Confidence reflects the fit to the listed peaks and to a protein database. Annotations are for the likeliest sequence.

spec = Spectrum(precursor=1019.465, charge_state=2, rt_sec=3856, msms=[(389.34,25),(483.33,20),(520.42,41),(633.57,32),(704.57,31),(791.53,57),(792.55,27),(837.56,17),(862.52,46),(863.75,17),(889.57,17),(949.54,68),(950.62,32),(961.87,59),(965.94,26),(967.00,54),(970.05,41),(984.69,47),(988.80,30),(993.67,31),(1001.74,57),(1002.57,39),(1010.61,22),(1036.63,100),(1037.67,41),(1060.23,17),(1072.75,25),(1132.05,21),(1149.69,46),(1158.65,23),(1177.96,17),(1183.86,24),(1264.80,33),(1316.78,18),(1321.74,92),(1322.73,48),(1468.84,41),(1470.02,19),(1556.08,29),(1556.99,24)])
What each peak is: y4 at 389.34, y5 at 520.42, y6 at 633.57, y7 at 704.57, y8 at 791.53, y9 at 862.52, y10 at 949.54, y11 at 1036.63, y12 at 1149.69, y13 at 1264.80, y14 at 1321.74, y15 at 1468.84, b3 at 483.33, b7 at 889.57, b10-H2O at 1158.65, b12-H2O at 1316.78, prec-H2O^2 at 1010.61, y8+i at 792.55, y10+i at 950.62, y11+i at 1037.67, y14+i at 1322.73, y15+i at 1470.02
Shortlist:
1) YFD(cam)SFGDLSSASAIMGNAK	40%
2) (cam)-YFDSFGDLSSASAIMGNAK	30%
3) anything else	30%
Neutral mass: 2036.915 Da

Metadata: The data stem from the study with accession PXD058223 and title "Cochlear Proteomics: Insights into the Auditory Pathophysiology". The sample comes from Mus musculus. Experimental condition: strain: BALB/c; material: cochlea. Protein cleavage by trypsin. Instrument and fragmentation method: LTQ Orbitrap Velos, CID. Fragment tolerance: 0.5 m/z.